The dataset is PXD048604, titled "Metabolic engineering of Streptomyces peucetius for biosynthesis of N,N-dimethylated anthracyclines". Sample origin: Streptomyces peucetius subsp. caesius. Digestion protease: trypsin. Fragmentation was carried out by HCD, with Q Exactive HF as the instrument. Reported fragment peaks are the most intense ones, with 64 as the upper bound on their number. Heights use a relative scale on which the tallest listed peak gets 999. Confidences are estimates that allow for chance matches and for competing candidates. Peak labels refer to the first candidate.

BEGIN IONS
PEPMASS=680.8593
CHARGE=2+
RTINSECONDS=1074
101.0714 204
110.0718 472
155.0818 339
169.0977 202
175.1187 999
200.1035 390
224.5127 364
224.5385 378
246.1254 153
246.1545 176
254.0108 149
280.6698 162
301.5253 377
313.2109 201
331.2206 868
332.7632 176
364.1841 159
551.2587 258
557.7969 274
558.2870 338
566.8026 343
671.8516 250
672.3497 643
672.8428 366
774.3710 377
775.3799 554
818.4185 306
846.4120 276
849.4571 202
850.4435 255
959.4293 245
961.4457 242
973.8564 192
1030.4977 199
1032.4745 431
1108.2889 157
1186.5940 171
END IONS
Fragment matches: [(101.0714, "imm Q"), (110.0718, "imm H"), (155.0818, "internal GP"), (169.0977, "internal PA"), (175.1187, "y1"), (313.2109, "y2-H2O"), (331.2206, "y2"), (551.2587, "b5"), (557.7969, "y10-H2O^2"), (558.2870, "y10-NH3^2"), (566.8026, "y10^2"), (671.8516, "prec-H2O^2"), (672.3497, "prec-NH3^2"), (818.4185, "b8"), (1030.4977, "b10"), (1186.5940, "b11")]
Best candidate: VEQHGPAVPDRR [90%]
Calculated mass: 1359.7007 Da; Precursor mass error: +2.4 ppm; Share of listed intensity explained: 51%; Source protein: Geranylgeranyl reductase family protein (OGH68_04190, A0ABY6I3Z7); Position in protein: 138-149